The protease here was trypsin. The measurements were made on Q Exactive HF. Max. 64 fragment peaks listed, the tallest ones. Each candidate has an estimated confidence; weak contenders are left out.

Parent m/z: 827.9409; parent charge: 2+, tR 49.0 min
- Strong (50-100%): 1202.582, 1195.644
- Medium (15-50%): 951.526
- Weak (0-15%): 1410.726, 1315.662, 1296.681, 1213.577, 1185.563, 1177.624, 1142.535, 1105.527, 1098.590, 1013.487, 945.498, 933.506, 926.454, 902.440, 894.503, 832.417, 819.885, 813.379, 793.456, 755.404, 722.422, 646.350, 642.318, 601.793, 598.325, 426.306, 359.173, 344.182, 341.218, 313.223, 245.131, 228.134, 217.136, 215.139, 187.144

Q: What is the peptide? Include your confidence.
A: LMNTPFGTASVTIFR
Match confidence: 90%

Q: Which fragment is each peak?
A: y6+ (722.42) | y7+ +A (793.46) | y8+ +T (894.50) | y9+ +G (951.53) | y10+ +F (1098.59) | y11+ +P (1195.64) | y11++ (598.33) | y12+ +T (1296.68) | y13+ +N (1410.73) | b2+ +LM (245.13) | b3+ +N (359.17) | y9-H2O+ (933.51) | y11-H2O+ (1177.62) | b12-H2O+ (1202.58) | b13-H2O+ (1315.66) | a2+ (217.14) | int(TI-CO) (187.14) | int(TI) (215.14)
Likely also present: GLGIIPC(+57.02)IGETLEQR (2+), giving b3+ (228.13) | b4+ (341.22) | y5+ (646.35) | y7+ (832.42) | y8+ (945.50) | y9+ (1105.53)